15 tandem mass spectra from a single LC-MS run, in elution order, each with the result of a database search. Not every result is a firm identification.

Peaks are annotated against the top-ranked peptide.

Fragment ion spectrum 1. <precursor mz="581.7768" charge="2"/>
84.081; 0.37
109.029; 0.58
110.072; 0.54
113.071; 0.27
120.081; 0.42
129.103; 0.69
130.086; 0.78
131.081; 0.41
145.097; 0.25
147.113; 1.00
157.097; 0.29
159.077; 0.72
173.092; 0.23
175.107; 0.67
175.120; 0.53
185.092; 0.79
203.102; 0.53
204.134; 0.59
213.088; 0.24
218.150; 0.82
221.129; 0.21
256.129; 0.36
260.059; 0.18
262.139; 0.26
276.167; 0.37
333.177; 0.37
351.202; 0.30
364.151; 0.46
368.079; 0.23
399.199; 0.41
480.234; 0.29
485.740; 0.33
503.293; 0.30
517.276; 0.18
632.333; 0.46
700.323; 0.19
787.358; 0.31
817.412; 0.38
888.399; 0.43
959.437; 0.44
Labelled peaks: [(147.113, "y1"), (185.092, "b2-H2O"), (130.086, "y1-NH3"), (129.103, "y1-H2O"), (175.107, "a2"), (110.072, "imm. H"), (203.102, "b2"), (959.437, "y9"), (888.399, "y8"), (399.199, "y3"), (84.081, "imm. K-NH3"), (256.129, "b3-H2O"), (787.358, "y7"), (262.139, "y2"), (145.097, "int. TA-CO"), (173.092, "int. TA"), (700.323, "y6")]
Candidates, best first:
1. TTATSSDVHDK with an M+1 precursor (99%)
Modified residues: none
Monoisotopic mass: 1160.5309 Da
Share of listed intensity explained: 48%
Organism: Caenorhabditis elegans
Neutral mass: 1161.539 Da (M+1 peak)

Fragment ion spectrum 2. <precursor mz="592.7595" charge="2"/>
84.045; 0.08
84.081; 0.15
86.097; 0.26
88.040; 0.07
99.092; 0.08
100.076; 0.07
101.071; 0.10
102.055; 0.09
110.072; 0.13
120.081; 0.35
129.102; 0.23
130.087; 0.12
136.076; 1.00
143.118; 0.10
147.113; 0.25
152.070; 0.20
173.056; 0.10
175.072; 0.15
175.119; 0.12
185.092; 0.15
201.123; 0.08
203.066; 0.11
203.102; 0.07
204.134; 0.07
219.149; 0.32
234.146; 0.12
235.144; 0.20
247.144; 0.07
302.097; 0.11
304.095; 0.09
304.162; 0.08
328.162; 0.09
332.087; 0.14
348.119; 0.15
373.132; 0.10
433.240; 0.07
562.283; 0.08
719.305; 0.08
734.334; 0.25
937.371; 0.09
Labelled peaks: [(120.081, "imm. F"), (219.149, "a2"), (147.113, "y1"), (129.102, "y1-H2O"), (84.081, "imm. K-NH3"), (234.146, "y2"), (130.087, "y1-NH3"), (302.097, "int. GDE"), (102.055, "imm. E"), (937.371, "y9"), (84.045, "imm. E-H2O"), (88.040, "imm. D"), (247.144, "b2")]
Candidates, best first:
1. FVTGDEEDGSK with an M+1 precursor (50%)
2. other (50%)
Neutral mass: 1183.504 Da (M+1 peak)

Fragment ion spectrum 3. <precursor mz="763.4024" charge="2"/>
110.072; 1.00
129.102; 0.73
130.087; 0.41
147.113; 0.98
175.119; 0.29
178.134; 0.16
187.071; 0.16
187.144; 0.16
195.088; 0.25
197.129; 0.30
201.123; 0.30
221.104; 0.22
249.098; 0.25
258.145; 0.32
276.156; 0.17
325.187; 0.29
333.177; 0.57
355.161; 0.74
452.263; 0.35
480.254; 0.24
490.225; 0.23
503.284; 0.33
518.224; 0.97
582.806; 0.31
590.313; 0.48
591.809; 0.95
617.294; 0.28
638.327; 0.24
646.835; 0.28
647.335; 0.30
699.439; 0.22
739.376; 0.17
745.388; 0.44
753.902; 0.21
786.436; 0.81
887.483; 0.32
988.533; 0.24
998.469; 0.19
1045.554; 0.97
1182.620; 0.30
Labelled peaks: [(110.072, "imm. H"), (147.113, "y1"), (1045.554, "y11"), (591.809, "y12^2"), (786.436, "y8"), (129.102, "y1-H2O"), (333.177, "y3"), (590.313, "y6"), (130.087, "y1-NH3"), (452.263, "a4"), (503.284, "y5"), (258.145, "y2-H2O"), (887.483, "y9"), (582.806, "y12-H2O^2"), (647.335, "y13-H2O^2 iso1"), (197.129, "b2-H2O"), (1182.620, "y12"), (325.187, "b3-H2O"), (646.835, "y13-H2O^2"), (195.088, "int. HG"), (480.254, "b4"), (988.533, "y10"), (638.327, "b6"), (753.902, "parent-H2O^2"), (739.376, "b7"), (276.156, "y2"), (187.144, "a2"), (187.071, "int. GE")]
Candidates, best first:
1. LTQHGTTPVSGLGEK with an M+1 precursor (90%)
Modified residues: none
Monoisotopic mass: 1523.7944 Da
Share of listed intensity explained: 73%
Organism: Caenorhabditis elegans
Neutral mass: 1524.790 Da (M+1 peak)

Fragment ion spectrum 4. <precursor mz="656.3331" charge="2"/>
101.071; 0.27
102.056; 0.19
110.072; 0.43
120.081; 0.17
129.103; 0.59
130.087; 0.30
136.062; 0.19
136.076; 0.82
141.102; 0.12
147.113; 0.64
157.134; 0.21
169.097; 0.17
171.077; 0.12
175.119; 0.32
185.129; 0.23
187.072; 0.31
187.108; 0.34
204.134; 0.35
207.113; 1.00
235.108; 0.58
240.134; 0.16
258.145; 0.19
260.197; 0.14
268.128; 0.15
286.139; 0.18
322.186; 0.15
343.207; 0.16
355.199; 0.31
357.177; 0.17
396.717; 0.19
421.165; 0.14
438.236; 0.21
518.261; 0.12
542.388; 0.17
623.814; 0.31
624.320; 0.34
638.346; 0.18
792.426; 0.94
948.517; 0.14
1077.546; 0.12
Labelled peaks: [(207.113, "a2"), (792.426, "y6"), (136.076, "imm. Y"), (147.113, "y1"), (129.103, "y1-H2O"), (235.108, "b2"), (355.199, "int. PAK(cm)"), (187.072, "int. EG"), (130.087, "y1-NH3"), (101.071, "imm. Q"), (438.236, "y3"), (258.145, "y2-NH3"), (396.717, "y6^2"), (102.056, "imm. E"), (286.139, "int. EGV"), (169.097, "int. PA"), (268.128, "int. EGV-H2O"), (948.517, "y8"), (141.102, "int. PA-CO"), (518.261, "int. PAK(cm)Y")]
Candidates, best first:
1. AYEGVPAK(cm)YQK (70%)
2. other (30%)
Neutral mass: 1310.652 Da

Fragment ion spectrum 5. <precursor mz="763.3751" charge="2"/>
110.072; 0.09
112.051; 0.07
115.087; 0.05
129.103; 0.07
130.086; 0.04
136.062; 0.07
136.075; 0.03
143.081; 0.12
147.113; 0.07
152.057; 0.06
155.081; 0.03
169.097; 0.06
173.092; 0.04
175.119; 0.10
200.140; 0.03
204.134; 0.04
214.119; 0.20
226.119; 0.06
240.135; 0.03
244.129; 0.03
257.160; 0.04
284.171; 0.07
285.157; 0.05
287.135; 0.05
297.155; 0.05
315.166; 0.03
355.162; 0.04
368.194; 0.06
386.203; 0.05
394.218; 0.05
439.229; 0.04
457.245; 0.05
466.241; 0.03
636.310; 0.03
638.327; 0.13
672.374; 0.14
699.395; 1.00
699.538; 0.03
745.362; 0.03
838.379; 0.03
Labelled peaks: [(214.119, "b3"), (638.327, "y5"), (143.081, "b2"), (110.072, "imm. H"), (284.171, "y2"), (129.103, "y1-H2O"), (147.113, "y1"), (226.119, "int. AAT-H2O"), (368.194, "b5-H2O"), (115.087, "a2"), (394.218, "y3-H2O"), (287.135, "int. TAN"), (285.157, "b4"), (386.203, "b5"), (457.245, "b6"), (130.086, "y1-NH3"), (439.229, "b6-H2O"), (355.162, "int. PEQ"), (257.160, "a4"), (838.379, "y6-H2O"), (315.166, "int. AAAT"), (244.129, "int. AAT")]
Candidates, best first:
1. AAAATANVW(diox)PEQHK (90%)
Modified residues: dioxidation on W9
Monoisotopic mass: 1524.7321 Da
Mass error: +2.3 ppm
Share of listed intensity explained: 43%
Organism: Caenorhabditis elegans
Neutral mass: 1524.736 Da

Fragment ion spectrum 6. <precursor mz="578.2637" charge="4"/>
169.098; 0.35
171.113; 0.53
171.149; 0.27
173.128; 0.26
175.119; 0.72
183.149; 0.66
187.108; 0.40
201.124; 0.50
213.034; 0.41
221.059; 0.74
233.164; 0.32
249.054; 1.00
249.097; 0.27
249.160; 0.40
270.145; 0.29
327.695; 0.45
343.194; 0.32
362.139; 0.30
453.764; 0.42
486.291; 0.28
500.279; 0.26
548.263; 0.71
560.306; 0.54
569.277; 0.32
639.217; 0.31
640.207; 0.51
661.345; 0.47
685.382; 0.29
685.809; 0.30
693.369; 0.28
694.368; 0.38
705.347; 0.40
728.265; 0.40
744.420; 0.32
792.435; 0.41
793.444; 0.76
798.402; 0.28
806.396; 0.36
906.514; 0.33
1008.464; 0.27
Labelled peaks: [(175.119, "y1"), (548.263, "y5"), (640.207, "b5-NH3"), (661.345, "y6"), (728.265, "b6"), (639.217, "b5-H2O"), (685.809, "y12^2"), (798.402, "y7"), (249.097, "b2-NH3")]
Candidates, best first:
1. QHEM(ox)DAPINDQNTHLANMGR with an M+2 precursor (85%)
2. other (15%)
Modified residues: oxidation on M4
Monoisotopic mass: 2307.0121 Da
Share of listed intensity explained: 24%
Organism: Caenorhabditis elegans
Neutral mass: 2309.026 Da (M+2 peak)

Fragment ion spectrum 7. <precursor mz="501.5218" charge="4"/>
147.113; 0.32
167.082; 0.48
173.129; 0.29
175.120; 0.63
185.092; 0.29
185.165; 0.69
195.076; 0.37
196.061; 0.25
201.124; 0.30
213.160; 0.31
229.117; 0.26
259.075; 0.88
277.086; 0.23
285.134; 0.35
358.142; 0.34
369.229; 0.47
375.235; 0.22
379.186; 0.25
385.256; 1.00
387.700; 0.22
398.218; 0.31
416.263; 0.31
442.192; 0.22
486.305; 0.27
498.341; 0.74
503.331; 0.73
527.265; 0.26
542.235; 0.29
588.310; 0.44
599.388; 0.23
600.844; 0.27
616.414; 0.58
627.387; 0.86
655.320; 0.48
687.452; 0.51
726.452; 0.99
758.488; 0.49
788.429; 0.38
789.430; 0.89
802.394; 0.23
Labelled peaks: [(385.256, "y3-NH3"), (503.331, "y4"), (616.414, "y5"), (687.452, "y6"), (758.488, "y7"), (655.320, "b5"), (147.113, "y1"), (398.218, "b3"), (542.235, "int. FHEQ"), (486.305, "y4-NH3"), (527.265, "b4"), (802.394, "b6"), (599.388, "y5-NH3"), (442.192, "int. PSEQ")]
Candidates, best first:
1. IFHEQFPSEQAALTVRK with an M+2 precursor (99%)
Modified residues: none
Monoisotopic mass: 2000.0480 Da
Share of listed intensity explained: 33%
Organism: Caenorhabditis elegans
Neutral mass: 2002.058 Da (M+2 peak)

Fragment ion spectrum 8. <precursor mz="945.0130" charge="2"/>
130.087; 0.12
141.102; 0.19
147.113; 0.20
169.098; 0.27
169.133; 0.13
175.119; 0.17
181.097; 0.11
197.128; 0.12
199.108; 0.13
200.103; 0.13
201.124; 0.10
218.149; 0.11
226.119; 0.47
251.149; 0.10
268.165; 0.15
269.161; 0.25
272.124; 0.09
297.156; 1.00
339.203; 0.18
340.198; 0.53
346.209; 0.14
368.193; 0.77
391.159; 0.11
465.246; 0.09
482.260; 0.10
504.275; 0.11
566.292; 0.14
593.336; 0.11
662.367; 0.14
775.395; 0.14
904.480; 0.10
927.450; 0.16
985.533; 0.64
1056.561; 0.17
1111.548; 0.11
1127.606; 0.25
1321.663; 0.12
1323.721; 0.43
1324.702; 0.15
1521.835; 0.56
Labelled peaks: [(297.156, "b4"), (368.193, "b5"), (985.533, "y11"), (1521.835, "y17"), (340.198, "a5"), (226.119, "b3"), (1323.721, "y15"), (169.098, "b2"), (269.161, "a4"), (1127.606, "y13"), (147.113, "y1"), (141.102, "a2"), (339.203, "int. PVAA"), (1056.561, "y12"), (268.165, "int. PVA"), (566.292, "b7"), (346.209, "y4"), (775.395, "y9"), (662.367, "y15^2"), (200.103, "int. AGA"), (169.133, "int. PV-CO"), (199.108, "int. PT"), (197.128, "int. PV"), (130.087, "y1-NH3"), (504.275, "y6"), (181.097, "int. PT-H2O"), (218.149, "y2"), (201.124, "y2-NH3"), (482.260, "int. PIAAE"), (904.480, "b11"), (465.246, "b6"), (272.124, "int. AAE")]
Candidates, best first:
1. PAGAAPTPVAAPIAAESAGAAK (99%)
Modified residues: none
Monoisotopic mass: 1888.0054 Da
Mass error: +3.2 ppm
Share of listed intensity explained: 89%
Organism: Caenorhabditis elegans
Neutral mass: 1888.011 Da

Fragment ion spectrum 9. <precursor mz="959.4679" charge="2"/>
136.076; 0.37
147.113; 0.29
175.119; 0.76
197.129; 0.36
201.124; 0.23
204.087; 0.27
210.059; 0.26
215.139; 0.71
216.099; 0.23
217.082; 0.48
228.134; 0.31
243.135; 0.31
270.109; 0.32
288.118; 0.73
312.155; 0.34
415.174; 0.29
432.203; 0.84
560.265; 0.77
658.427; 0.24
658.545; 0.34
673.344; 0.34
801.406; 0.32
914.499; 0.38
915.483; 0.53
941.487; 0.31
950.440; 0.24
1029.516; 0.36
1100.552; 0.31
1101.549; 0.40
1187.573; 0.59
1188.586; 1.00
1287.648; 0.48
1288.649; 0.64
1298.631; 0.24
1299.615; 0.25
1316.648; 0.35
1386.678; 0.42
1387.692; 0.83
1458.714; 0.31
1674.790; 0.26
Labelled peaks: [(1188.586, "y11 iso1"), (432.203, "y3"), (1387.692, "y13 iso1"), (560.265, "y5"), (175.119, "y1"), (288.118, "int. SEA"), (215.139, "a2"), (1187.573, "y11"), (217.082, "int. SE"), (1386.678, "y13"), (1101.549, "y10 iso1"), (914.499, "y8"), (1029.516, "y9"), (673.344, "y6"), (312.155, "b3-H2O"), (270.109, "int. SEA-H2O"), (801.406, "y7"), (1100.552, "y10"), (243.135, "b2"), (415.174, "y3-NH3"), (1298.631, "y12-NH3"), (216.099, "int. QS"), (201.124, "int. IS")]
Candidates, best first:
1. EISEAAQSADIQIGAPC(cam)R with an M+2 precursor (99%)
Modified residues: carbamidomethylation on C17
Monoisotopic mass: 1914.9105 Da
Share of listed intensity explained: 66%
Organism: Caenorhabditis elegans
Neutral mass: 1916.921 Da (M+2 peak)

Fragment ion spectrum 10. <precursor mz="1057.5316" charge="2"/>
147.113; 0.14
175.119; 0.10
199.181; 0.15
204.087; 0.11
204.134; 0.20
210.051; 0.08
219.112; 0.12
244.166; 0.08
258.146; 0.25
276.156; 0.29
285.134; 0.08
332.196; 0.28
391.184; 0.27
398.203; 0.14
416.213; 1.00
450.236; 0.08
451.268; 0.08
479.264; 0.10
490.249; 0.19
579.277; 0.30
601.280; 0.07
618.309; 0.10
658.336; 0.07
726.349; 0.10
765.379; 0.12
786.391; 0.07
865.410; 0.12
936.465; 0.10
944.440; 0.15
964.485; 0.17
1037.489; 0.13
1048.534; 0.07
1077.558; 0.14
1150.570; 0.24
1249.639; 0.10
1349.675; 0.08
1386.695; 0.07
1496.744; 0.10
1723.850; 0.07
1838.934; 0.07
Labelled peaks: [(276.156, "y2"), (391.184, "y3"), (258.146, "y2-H2O"), (1150.570, "y10"), (490.249, "y4"), (964.485, "b10"), (944.440, "y18^2"), (199.181, "a2"), (147.113, "y1"), (1077.558, "b11"), (1037.489, "y9"), (219.112, "int. AF"), (865.410, "b9"), (765.379, "y6"), (1496.744, "b15"), (1249.639, "y11"), (618.309, "y5"), (1349.675, "b14"), (1723.850, "b17"), (1386.695, "y12"), (1048.534, "parent-H2O^2"), (786.391, "y14^2"), (601.280, "y5-NH3")]
Candidates, best first:
1. LLGSGN(deam)GQHVLSNAFQVDEK (95%)
Modified residues: deamidation on N6
Monoisotopic mass: 2113.0440 Da
Mass error: +2.2 ppm
Share of listed intensity explained: 52%
Organism: Caenorhabditis elegans
Neutral mass: 2113.049 Da

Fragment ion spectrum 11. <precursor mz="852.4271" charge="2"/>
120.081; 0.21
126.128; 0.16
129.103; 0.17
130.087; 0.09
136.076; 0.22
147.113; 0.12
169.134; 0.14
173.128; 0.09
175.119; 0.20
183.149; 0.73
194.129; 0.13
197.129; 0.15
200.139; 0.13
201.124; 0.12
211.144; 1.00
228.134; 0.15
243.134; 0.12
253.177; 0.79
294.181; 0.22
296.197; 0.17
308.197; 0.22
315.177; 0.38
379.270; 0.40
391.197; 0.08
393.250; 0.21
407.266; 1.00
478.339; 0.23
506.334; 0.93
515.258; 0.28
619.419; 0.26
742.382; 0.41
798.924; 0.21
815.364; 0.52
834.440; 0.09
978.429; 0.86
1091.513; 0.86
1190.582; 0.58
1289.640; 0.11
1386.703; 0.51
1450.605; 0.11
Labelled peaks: [(120.081, "imm. F"), (175.119, "y1")]
Candidates, best first:
1. KIEFPM(ox)PNEEARAR (35%)
2. LEVQMEVSLPDETGR with an M+1 precursor (5%)
3. other (60%)
The evidence is split between these peptides.
Neutral mass: 1702.840 Da

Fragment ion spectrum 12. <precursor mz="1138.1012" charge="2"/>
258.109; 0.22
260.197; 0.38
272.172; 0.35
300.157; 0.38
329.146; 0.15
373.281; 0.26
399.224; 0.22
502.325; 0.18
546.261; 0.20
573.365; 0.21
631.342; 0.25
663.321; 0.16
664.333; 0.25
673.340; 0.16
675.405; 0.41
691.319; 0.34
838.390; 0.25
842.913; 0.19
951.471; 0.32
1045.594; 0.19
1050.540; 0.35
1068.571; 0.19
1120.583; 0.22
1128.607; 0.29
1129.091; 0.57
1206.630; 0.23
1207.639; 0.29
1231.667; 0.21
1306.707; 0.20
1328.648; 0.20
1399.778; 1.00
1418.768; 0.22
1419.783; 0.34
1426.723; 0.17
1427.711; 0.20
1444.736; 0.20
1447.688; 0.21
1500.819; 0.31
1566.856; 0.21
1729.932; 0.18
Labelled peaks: [(1129.091, "parent-NH3^2"), (260.197, "y2"), (1050.540, "b9-NH3"), (691.319, "b6-NH3"), (1419.783, "y12"), (951.471, "b16^2"), (1207.639, "y10"), (1128.607, "parent-H2O^2"), (373.281, "y3"), (664.333, "b11-H2O^2"), (838.390, "b7-NH3"), (258.109, "int. QE"), (573.365, "y5"), (1566.856, "y13"), (1427.711, "b12-NH3"), (1306.707, "y11"), (1328.648, "b11-NH3"), (1444.736, "b12"), (842.913, "b14-NH3^2"), (502.325, "y4"), (1426.723, "b12-H2O"), (673.340, "b11^2")]
Candidates, best first:
1. QLTNNHFLVYN(deam)VQEAELIK with an M+1 precursor (65%)
2. QLTNN(deam)HFLVYNVQEAELIK with an M+1 precursor (10%)
3. QLTN(deam)NHFLVYNVQEAELIK with an M+1 precursor (5%)
4. other (20%)
Organism: Caenorhabditis elegans
Neutral mass: 2274.188 Da (M+1 peak)

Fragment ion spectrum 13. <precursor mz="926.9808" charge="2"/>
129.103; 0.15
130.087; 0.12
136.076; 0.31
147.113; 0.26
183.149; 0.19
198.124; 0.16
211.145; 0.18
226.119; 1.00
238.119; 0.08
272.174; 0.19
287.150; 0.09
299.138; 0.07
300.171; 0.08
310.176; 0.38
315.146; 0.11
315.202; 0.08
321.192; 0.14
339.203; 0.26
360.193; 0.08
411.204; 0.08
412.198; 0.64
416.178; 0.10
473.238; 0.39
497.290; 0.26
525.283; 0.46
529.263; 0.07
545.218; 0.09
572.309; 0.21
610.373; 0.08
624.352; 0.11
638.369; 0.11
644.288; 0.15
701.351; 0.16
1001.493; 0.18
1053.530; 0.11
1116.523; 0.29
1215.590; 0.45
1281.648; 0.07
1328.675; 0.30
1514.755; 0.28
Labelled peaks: [(226.119, "int. PQ"), (412.198, "int. PQW"), (525.283, "b4"), (1215.590, "y10"), (473.238, "y3"), (310.176, "y2"), (136.076, "imm. Y"), (1328.675, "y11"), (1116.523, "y9"), (1514.755, "y12"), (497.290, "a4"), (147.113, "y1"), (339.203, "b3"), (572.309, "y4"), (183.149, "a2"), (272.174, "int. WI-CO"), (1001.493, "y8"), (211.145, "b2"), (701.351, "y5"), (198.124, "int. PQ-CO"), (129.103, "y1-H2O"), (321.192, "b3-H2O"), (130.087, "y1-NH3"), (624.352, "int. PQWIV"), (638.369, "b5"), (1053.530, "b9"), (315.146, "int. QW"), (416.178, "int. VDSN"), (287.150, "int. QW-CO"), (300.171, "int. WI"), (610.373, "a5"), (1281.648, "b11")]
Candidates, best first:
1. IPQWIVDSNVEVYYK (99%)
Modified residues: none
Monoisotopic mass: 1851.9407 Da
Mass error: +3.4 ppm
Share of listed intensity explained: 92%
Organism: Caenorhabditis elegans
Neutral mass: 1851.947 Da

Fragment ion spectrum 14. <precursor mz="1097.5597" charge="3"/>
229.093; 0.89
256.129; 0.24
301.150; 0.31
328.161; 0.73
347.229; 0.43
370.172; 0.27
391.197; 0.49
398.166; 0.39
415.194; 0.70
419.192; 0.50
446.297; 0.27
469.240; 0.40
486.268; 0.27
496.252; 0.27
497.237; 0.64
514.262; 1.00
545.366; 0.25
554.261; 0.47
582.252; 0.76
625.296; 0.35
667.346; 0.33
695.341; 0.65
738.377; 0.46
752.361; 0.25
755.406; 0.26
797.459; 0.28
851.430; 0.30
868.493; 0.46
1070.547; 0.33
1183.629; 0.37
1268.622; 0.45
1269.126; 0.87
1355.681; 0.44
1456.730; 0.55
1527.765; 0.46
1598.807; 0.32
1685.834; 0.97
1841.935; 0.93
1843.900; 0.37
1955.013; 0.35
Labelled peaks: [(514.262, "b5"), (1685.834, "y17"), (1841.935, "y19"), (229.093, "int. NN"), (1269.126, "y25^2 iso1"), (582.252, "int. PTGYY"), (328.161, "int. VNN"), (415.194, "b4"), (695.341, "int. PTGYYI"), (497.237, "b5-NH3"), (1456.730, "y14"), (419.192, "int. PTGY"), (738.377, "b7-NH3"), (1527.765, "y15"), (868.493, "y8"), (1268.622, "y25^2"), (1355.681, "y13"), (347.229, "y3"), (398.166, "b4-NH3"), (1183.629, "y11"), (1955.013, "y20"), (625.296, "b6-NH3"), (1070.547, "y10"), (1598.807, "y16"), (301.150, "b3"), (797.459, "y7"), (446.297, "y4"), (496.252, "b5-H2O"), (486.268, "a5"), (755.406, "b7"), (545.366, "y5"), (256.129, "int. PTG")]
Candidates, best first:
1. SVNNVQLPTGYYIGVSAATGDLSDAHDVVSLK (99%)
Modified residues: none
Monoisotopic mass: 3289.6467 Da
Mass error: +3.2 ppm
Share of listed intensity explained: 85%
Organism: Caenorhabditis elegans
Neutral mass: 3289.657 Da
Peptide ends: one end was not made by the enzyme

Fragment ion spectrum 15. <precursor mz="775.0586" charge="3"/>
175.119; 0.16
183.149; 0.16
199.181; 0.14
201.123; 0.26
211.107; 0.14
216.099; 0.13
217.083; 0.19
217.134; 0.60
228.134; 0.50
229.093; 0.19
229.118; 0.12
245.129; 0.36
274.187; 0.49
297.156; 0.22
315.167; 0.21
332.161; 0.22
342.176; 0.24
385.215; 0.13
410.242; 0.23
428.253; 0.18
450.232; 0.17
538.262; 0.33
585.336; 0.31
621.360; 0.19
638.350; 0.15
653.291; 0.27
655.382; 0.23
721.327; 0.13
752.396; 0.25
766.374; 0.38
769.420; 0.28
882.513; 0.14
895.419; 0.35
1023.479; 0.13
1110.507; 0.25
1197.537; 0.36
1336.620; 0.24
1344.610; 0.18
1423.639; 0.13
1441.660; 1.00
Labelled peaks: [(1441.660, "y12"), (217.134, "int. PF-CO"), (228.134, "b2"), (766.374, "y6"), (245.129, "int. PF"), (1197.537, "y10"), (895.419, "y7"), (538.262, "y4"), (769.420, "b7"), (653.291, "y5"), (201.123, "int. SL"), (1110.507, "y9"), (752.396, "b7-NH3"), (342.176, "int. LNN"), (410.242, "b4-H2O"), (655.382, "b6"), (332.161, "int. PFS"), (297.156, "b3-H2O"), (315.167, "b3"), (229.093, "int. NN"), (217.083, "y2-H2O"), (428.253, "b4"), (1344.610, "y11"), (638.350, "b6-NH3"), (211.107, "b2-NH3"), (882.513, "b8"), (1023.479, "y8"), (216.099, "int. QS"), (1423.639, "y12-H2O"), (721.327, "y12^2"), (229.118, "int. ID")]
Candidates, best first:
1. VQSLLNNIPFSSQEIDRFES (99%)
Modified residues: none
Monoisotopic mass: 2322.1492 Da
Mass error: +2.1 ppm
Share of listed intensity explained: 81%
Organism: Caenorhabditis elegans
Neutral mass: 2322.154 Da
Peptide ends: one end was not made by the enzyme

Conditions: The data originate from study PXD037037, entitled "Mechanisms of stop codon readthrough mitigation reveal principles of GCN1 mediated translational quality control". The study's record names Caenorhabditis elegans and Homo sapiens. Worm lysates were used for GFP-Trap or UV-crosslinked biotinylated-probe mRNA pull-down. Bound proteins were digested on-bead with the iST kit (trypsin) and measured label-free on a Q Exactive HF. Protein digestion was performed with trypsin. Fragmentation: HCD; instrument: Q Exactive HF.